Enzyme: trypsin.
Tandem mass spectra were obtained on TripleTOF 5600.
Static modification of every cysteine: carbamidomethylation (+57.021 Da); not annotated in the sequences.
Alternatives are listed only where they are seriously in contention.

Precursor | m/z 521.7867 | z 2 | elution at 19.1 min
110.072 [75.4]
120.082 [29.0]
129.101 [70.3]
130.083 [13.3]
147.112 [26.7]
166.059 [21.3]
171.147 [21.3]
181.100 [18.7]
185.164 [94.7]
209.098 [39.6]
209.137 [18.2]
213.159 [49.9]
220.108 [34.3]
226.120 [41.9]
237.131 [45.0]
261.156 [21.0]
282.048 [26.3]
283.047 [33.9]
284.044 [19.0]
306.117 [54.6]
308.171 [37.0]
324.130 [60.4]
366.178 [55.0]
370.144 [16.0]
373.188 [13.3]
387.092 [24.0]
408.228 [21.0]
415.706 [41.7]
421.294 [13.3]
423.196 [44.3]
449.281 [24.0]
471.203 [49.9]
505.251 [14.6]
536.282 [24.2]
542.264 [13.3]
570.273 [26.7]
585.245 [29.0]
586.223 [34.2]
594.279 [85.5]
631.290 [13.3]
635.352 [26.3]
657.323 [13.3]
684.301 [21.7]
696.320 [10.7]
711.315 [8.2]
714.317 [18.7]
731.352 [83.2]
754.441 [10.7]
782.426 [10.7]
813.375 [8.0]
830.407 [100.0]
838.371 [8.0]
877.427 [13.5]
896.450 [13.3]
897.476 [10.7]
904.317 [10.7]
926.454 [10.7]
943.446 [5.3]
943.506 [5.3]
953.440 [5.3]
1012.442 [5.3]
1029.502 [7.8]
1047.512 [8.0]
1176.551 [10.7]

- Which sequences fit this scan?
  1) VIVHADFNK - secure, 99%

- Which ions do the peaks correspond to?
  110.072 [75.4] [H immonium]
120.082 [29.0] [F immonium]
129.101 [70.3] [y1-H2O]
130.083 [13.3] [?]
147.112 [26.7] [y1]
166.059 [21.3] [?]
171.147 [21.3] [?]
181.100 [18.7] [?]
185.164 [94.7] [a2]
209.098 [39.6] [?]
209.137 [18.2] [?]
213.159 [49.9] [b2]
220.108 [34.3] [?]
226.120 [41.9] [?]
237.131 [45.0] [?]
261.156 [21.0] [y2]
282.048 [26.3] [?]
283.047 [33.9] [?]
284.044 [19.0] [?]
306.117 [54.6] [?]
308.171 [37.0] [internal VHA]
324.130 [60.4] [internal HAD]
366.178 [55.0] [y6++]
370.144 [16.0] [?]
373.188 [13.3] [?]
387.092 [24.0] [?]
408.228 [21.0] [y3]
415.706 [41.7] [y7++]
421.294 [13.3] [a4]
423.196 [44.3] [internal VHAD]
449.281 [24.0] [b4]
471.203 [49.9] [?]
505.251 [14.6] [?]
536.282 [24.2] [?]
542.264 [13.3] [?]
570.273 [26.7] [?]
585.245 [29.0] [?]
586.223 [34.2] [?]
594.279 [85.5] [y5]
631.290 [13.3] [?]
635.352 [26.3] [b6]
657.323 [13.3] [?]
684.301 [21.7] [?]
696.320 [10.7] [?]
711.315 [8.2] [?]
714.317 [18.7] [y6-NH3]
731.352 [83.2] [y6]
754.441 [10.7] [?]
782.426 [10.7] [b7]
813.375 [8.0] [y7-NH3]
830.407 [100.0] [y7]
838.371 [8.0] [?]
877.427 [13.5] [?]
896.450 [13.3] [b8]
897.476 [10.7] [?]
904.317 [10.7] [?]
926.454 [10.7] [?]
943.446 [5.3] [?]
943.506 [5.3] [y8]
953.440 [5.3] [?]
1012.442 [5.3] [?]
1029.502 [7.8] [?]
1047.512 [8.0] [?]
1176.551 [10.7] [?]

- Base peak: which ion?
  m/z 830.407: y7, the last 7 residues (VHADFNK), charge 1+.

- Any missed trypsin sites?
  Missed cleavages: none.